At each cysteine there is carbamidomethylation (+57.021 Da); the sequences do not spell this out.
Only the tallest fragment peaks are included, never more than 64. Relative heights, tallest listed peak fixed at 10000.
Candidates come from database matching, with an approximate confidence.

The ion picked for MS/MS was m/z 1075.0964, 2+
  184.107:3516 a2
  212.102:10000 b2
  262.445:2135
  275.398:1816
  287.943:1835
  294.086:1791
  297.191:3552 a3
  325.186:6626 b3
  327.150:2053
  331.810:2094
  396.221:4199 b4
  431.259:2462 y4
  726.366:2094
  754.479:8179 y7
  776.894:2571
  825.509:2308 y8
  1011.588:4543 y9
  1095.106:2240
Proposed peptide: (+26.02)-NAIAESLSNLVWAPIINGLK - 40%
Measured neutral mass: 2148.178 Da

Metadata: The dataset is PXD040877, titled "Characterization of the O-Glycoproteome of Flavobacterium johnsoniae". The sample comes from Flavobacterium johnsoniae UW101. Sample conditions: strain: UW101; material: soluble fraction; extract: SDS-PAGE gel bands, trypsin digest. Peptides were generated by digestion with trypsin. Spectrometer: Orbitrap Fusion Lumos.